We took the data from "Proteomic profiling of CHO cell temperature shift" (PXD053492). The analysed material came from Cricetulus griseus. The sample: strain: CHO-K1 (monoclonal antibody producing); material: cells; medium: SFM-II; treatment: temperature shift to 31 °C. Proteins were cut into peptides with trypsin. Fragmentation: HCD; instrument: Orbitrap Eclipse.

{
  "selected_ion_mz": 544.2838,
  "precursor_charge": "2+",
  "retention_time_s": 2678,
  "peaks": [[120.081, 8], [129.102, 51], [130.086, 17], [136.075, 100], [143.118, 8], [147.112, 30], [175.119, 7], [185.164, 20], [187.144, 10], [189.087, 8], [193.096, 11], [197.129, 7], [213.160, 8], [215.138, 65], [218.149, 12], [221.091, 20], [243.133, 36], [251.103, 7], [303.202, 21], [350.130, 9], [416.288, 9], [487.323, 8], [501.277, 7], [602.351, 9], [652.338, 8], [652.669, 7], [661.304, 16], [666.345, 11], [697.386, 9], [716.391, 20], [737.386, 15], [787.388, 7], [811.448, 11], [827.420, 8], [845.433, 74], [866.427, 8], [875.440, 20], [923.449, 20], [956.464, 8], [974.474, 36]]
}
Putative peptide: LEENDAIGVK
Confidence in the match: 0.99
PTMs: none | Molecular formula: C46H78N12O18 | Error: -2.4 ppm | Bond coverage: 8 of 9 | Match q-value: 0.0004 | From protein: Isopentenyl-diphosphate Delta-isomerase 1 (Idi1, G3GR90) | Protein positions: 154-163 | Observed mass: 1086.553 Da | Termini: one end was not made by the enzyme | Residues the ladder does not order: G8-V9
Labelled peaks: 129.102 y1-H2O | 130.086 y1-NH3 | 147.112 y1 | 215.138 a2 | 243.133 b2 | 303.202 y3 | 416.288 y4 | 487.323 y5 | 602.351 y6 | 716.391 y7 | 827.420 y8-H2O | 845.433 y8 | 923.449 b9-H2O | 956.464 y9-H2O | 974.474 y9